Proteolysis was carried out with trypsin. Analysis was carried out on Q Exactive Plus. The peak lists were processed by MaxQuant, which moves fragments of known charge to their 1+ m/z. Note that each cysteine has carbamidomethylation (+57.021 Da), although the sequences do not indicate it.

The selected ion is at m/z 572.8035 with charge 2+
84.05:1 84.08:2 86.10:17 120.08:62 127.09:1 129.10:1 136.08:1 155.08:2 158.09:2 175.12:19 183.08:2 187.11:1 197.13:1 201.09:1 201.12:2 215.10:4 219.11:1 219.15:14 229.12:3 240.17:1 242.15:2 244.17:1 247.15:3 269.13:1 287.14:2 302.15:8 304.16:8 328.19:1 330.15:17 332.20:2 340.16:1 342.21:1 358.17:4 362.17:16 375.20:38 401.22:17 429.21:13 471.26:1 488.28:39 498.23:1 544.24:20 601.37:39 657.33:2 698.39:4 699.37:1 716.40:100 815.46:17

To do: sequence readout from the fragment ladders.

Neutral mass 1143.592 Da (precursor m/z 572.8035, 2+).

Stepping through the y ions from the C-terminus, beginning from water plus a proton (19.018):
y1 175.12: +156.10 = R
y2 304.16: +129.04 = E
y3 375.20: +71.04 = A
y4 488.28: +113.08 = L/I
y5 601.37: +113.09 = L/I
y6 716.40: +115.03 = D
y7 815.46: +99.06 = V
Remainder from the last y ion to MH+: 329.14 = an unresolved gap

b ladder as read from the N-terminus, with a proton (1.007) as the base:
b? 183.08: +182.07 = an unresolved gap
b? 330.15: +147.07 = F
b? 429.21: +99.06 = V
b? 544.24: +115.03 = D
b? 657.33: +113.09 = L/I

These steps get as far as {182.07}FVDLLAER, leaving the gaps open. L = Leu or Ile.

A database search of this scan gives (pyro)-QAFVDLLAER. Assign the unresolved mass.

Gap 182.07 -> (pyro)-QA (182.069)
Calculated mass 1143.592 Da; observed 1143.592 Da.

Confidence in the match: high
Marked peaks: 84.05 a_1, 86.10 immonium L/I, 120.08 immonium F, 155.08 a_2, 158.09 y_1-17, 175.12 y_1, 183.08 b_2, 187.11 internal-VD-28, 201.09 internal-AE, 201.12 internal-DL-28, 215.10 internal-VD, 219.11 internal-AF, 219.15 internal-FV-28, 229.12 internal-DL, 247.15 internal-FV, 287.14 y_2-17, 302.15 a_3, 304.16 y_2, 328.19 internal-VDL, 330.15 b_3, 358.17 y_3-17, 362.17 internal-FVD, 375.20 y_3, 401.22 a_4, 429.21 b_4, 471.26 y_4-17, 488.28 y_4, 544.24 b_5, 601.37 y_5, 657.33 b_6, 698.39 y_6-18, 699.37 y_6-17, 716.40 y_6, 815.46 y_7